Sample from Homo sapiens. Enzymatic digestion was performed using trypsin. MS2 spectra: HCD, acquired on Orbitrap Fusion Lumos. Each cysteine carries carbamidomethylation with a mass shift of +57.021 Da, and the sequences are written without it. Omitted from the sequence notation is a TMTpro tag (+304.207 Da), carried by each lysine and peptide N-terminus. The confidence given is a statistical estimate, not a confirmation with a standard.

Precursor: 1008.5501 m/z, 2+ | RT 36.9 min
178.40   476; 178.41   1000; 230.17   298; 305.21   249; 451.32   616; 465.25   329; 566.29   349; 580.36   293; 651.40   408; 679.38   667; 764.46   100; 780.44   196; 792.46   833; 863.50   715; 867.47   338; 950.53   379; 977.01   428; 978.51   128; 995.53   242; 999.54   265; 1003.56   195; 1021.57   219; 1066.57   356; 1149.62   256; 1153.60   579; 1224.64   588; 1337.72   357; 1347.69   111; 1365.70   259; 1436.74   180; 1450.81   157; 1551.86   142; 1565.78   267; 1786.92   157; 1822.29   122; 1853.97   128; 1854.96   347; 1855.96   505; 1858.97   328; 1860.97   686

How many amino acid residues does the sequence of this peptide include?
Residues: 13.

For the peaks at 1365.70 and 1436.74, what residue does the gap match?
The gap amounts to 71.04; the matching residue is alanine (A) at residue mass 71.04.

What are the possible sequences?
CTLLASAQSEAEK, probability 99%

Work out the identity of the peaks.
305.21: whole tag, 451.32: y1, 465.25: b1, 566.29: b2, 580.36: y2, 651.40: y3, 679.38: b3, 764.46: a4, 780.44: y4, 792.46: b4, 863.50: b5, 867.47: y5, 950.53: b6, 978.51: y6-NH3, 995.53: y6, 999.54: precursor-H2O 2+, 1003.56: b7-H2O, 1021.57: b7, 1066.57: y7, 1149.62: b8, 1153.60: y8, 1224.64: y9, 1337.72: y10, 1347.69: b10-H2O, 1365.70: b10, 1436.74: b11, 1450.81: y11, 1551.86: y12, 1565.78: b12

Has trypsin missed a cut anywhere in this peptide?
Missed cleavages: none.

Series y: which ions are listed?
y1, y2, y3, y4, y5, y6, y7, y8, y9, y10, y11 and y12.